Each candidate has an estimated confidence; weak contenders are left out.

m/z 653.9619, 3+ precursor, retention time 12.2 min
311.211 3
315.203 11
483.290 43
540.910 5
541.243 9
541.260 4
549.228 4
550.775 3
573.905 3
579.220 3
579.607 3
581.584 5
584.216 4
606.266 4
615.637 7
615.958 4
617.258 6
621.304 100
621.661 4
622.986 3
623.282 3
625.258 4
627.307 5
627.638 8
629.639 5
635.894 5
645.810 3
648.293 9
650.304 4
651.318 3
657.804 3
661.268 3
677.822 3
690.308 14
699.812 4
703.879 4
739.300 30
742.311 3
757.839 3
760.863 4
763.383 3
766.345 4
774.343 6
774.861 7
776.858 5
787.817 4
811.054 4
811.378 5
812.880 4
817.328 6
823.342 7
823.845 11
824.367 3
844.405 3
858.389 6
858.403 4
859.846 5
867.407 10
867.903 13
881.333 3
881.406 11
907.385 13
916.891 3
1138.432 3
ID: KLS(+79.97)HDAESEREDPAPAK, leaning; alternatively KLSHDAES(+79.97)EREDPAPAK, doubtful
Matched peaks, assuming the first:
b3-H3PO4 311.211
y3 315.203
y5 483.290
y10-H2O²⁺ 541.260
y11-NH3²⁺ 606.266
b10²⁺ 617.258
precursor-H3PO4³⁺ 621.304
precursor-NH3³⁺ 648.293
y12²⁺ 650.304
b5 661.268
b12-H3PO4²⁺ 690.308
b12²⁺ 739.300
b7-H3PO4 763.383
b14-H3PO4²⁺ 774.343
b13²⁺ 787.817
b14²⁺ 823.342
b14²⁺ isotope 823.845
b16-H3PO4²⁺ 858.403
y15²⁺ 859.846
y16-H3PO4²⁺ 867.407
y16-H3PO4²⁺ isotope 867.903
b16²⁺ 907.385

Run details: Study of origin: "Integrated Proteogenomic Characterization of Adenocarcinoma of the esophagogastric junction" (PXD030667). Taxonomy: Homo sapiens. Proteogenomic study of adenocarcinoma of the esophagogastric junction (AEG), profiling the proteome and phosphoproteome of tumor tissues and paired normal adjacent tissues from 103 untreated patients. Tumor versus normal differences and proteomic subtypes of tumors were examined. Digested with trypsin. The mass spectrometer used for acquisition was autoflex.